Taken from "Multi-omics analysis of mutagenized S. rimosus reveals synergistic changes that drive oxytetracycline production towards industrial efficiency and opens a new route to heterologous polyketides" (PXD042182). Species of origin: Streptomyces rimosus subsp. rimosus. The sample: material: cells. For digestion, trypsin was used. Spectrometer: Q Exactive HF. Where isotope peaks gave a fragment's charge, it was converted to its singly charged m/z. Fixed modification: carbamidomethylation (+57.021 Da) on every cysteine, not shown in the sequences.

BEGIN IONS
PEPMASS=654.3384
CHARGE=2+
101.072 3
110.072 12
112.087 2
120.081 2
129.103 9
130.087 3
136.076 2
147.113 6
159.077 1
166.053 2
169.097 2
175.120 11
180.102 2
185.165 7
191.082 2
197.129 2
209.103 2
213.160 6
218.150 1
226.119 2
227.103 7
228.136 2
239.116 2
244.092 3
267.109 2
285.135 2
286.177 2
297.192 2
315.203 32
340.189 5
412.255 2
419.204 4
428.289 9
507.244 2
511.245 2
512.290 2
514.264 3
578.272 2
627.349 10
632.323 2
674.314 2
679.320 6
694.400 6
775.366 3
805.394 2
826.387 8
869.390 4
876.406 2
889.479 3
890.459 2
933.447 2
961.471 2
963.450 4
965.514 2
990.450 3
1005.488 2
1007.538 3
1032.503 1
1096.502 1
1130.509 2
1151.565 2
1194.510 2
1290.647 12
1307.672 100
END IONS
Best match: RFDAEATTLQR
How sure: 0.90
PTMs: none; Theoretical neutral mass: 1306.6630 Da; Mass error: -0.5 ppm; Explained intensity: 36%; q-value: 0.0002; Source protein: 3-methyl-2-oxobutanoate dehydrogenase subunit alpha (bkdA2, A0ABY3Z2U2)
Ion assignments: 101.072 = Imm-Q, 112.087 = Imm-R-17, 120.081 = Imm-F, 175.120 = y1, 419.204 = b3, 889.479 = y8, 1005.488 = b9, 1151.565 = y10, 1307.672 = p